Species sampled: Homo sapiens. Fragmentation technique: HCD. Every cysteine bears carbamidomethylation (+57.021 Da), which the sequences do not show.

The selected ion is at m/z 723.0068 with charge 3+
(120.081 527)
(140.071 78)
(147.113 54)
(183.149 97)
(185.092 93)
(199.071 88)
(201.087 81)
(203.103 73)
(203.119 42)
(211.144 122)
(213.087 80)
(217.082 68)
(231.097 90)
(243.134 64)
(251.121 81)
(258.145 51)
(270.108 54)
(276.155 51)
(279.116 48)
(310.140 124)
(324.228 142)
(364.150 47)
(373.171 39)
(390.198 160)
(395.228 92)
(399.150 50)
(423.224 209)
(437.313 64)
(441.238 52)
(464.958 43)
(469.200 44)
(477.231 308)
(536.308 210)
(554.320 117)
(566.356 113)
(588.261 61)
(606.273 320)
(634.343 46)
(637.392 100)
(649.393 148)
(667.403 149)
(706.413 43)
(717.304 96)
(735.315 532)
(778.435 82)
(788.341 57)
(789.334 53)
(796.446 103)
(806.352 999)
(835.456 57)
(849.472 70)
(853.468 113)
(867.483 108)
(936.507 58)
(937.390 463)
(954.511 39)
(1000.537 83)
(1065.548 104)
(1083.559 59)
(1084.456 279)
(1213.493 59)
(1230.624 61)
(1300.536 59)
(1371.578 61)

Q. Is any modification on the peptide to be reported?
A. No, none.

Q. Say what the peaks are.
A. 147.113 y1+ +K, 276.155 y2+ +E, 390.198 y3+ +N, 477.231 y4+ +S, 606.273 y5+ +E, 735.315 y6+ +E, 806.352 y7+ +A, 937.390 y8+ +M, 469.200 y8++, 1084.456 y9+ +F, 1300.536 y11+ +SE, 1371.578 y12+ +A, 231.097 b2+ +ET, 441.238 b4+ +PL, 554.320 b5+ +L, 667.403 b6+ +L, 796.446 b7+ +E, 867.483 b8+ +A, 954.511 b9+ +S, 1083.559 b10+ +E, 1230.624 b11+ +F, 258.145 y2-H2O+, 373.171 y3-NH3+, 588.261 y5-H2O+, 717.304 y6-H2O+, 788.341 y7-H2O+, 789.334 y7-NH3+, 213.087 b2-H2O+, 310.140 b3-H2O+, 423.224 b4-H2O+, 536.308 b5-H2O+, 649.393 b6-H2O+, 778.435 b7-H2O+, 849.472 b8-H2O+, 936.507 b9-H2O+, 1065.548 b10-H2O+, 203.103 a2+, 183.149 PL-CO internal, 199.071 SE-H2O internal, 201.087 EA internal, 211.144 PL internal, 217.082 SE internal, 243.134 LE internal, 251.121 FM-CO internal, 279.116 FM internal, 324.228 PLL internal, 364.150 SEF internal, 437.313 PLLL internal, 566.356 PLLLE internal, 637.392 PLLLEA internal, 120.081 imm F

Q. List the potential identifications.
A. ETPLLLEASEFMAEESNEK (99%)

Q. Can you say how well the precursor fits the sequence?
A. The calculated m/z is 723.0086, so the error is -2.4 ppm.

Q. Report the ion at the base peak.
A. m/z 806.352 is identified as y7+, representing the last 7 residues (AEESNEK), charge 1+.